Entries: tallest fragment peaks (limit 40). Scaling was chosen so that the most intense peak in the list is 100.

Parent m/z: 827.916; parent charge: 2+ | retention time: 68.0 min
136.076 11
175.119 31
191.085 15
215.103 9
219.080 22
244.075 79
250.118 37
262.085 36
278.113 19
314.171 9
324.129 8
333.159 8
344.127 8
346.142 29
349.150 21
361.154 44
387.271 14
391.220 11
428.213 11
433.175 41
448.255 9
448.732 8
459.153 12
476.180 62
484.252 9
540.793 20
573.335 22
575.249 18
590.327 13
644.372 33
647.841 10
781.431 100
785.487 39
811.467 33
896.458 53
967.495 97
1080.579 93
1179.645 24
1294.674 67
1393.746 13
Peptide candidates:
#1 (carb)-SMVDVLADHAGELVR | confident
PTMs: carbamylation on the N-terminus
Elemental formula: C69H115N21O24S
Monoisotopic mass: 1653.8145 Da
Share of listed intensity explained: 77%
Bond coverage: 11 of 14
Protein's organism: Homo sapiens
Precursor neutral mass: 1653.817 Da
Explained peaks: 175.119: y1, 387.271: y3, 573.335: y5, 644.372: y6, 781.431: y7, 391.220: y7^2, 896.458: y8, 448.732: y8^2, 967.495: y9, 484.252: y9^2, 1080.579: y10, 540.793: y10^2, 1179.645: y11, 590.327: y11^2, 1294.674: y12, 647.841: y12^2, 1393.746: y13, 262.085: b2, 361.154: b3, 476.180: b4, 575.249: b5, 244.075: b2-18, 333.159: a3, 215.103: VD internal, 314.171: VDV internal, 324.129: ADH internal, 346.142: MVD internal

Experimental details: Sample from Homo sapiens. Experimental condition: clinical group: histologically normal; time: adult; material: CD4+ T cells; extract: basic reversed-phase peptide fractionation; method: basic reversed-phase fractionation, LTQ Orbitrap Elite; fraction: 23. Digestion of the proteins employed trypsin. Peptide fragmentation: HCD.